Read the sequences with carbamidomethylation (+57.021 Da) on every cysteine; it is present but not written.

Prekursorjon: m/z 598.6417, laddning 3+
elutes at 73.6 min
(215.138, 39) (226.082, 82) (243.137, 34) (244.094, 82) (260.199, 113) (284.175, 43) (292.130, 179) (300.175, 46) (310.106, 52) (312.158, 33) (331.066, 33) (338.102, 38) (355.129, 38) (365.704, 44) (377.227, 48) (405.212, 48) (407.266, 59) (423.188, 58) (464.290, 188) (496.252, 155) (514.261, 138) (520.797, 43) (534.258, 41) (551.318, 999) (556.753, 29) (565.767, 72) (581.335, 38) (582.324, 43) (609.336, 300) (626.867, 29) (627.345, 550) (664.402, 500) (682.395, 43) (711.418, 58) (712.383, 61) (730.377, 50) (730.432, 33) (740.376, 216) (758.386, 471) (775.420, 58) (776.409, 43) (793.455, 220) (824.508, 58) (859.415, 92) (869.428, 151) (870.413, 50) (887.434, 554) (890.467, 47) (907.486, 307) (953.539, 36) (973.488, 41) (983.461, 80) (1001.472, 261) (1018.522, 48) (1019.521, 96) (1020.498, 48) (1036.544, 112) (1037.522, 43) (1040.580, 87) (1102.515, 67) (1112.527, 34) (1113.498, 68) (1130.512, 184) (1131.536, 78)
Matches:
  ELRDLMENELSGFLK 0.99
Modifications: none
Calculated monoisotopic mass: 1792.9029 Da
Mass error: +0.2 ppm
Intensity explained: 83%
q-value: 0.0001
Order not fixed by the main ion series: E1-L2, R3-D4, L14-K15
Fragment assignments:
215.138 a2
226.082 int(EN-H2O)
243.137 b2
244.094 int(EN)
260.199 y2
292.130 int(SGF)
405.212 int(LSGF)
407.266 y3
464.290 y4
496.252 b4-H2O
514.261 b4
551.318 y5
556.753 b9-H2O++
565.767 b9++
609.336 b5-H2O
627.345 b5
664.402 y6
740.376 b6-H2O
758.386 b6
775.420 y7-H2O
776.409 y13++
793.455 y7
869.428 b7-H2O
870.413 b7-NH3
887.434 b7
890.467 y8-NH3
907.486 y8
983.461 b8-H2O
1001.472 b8
1018.522 y9-H2O
1019.521 y9-NH3
1036.544 y9
1102.515 a9
1113.498 b9-NH3
1130.512 b9

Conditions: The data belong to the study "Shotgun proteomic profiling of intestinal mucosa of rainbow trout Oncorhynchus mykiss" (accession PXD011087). Sampled organism(s): Oncorhynchus mykiss. Protease: trypsin. MS used: TripleTOF 5600.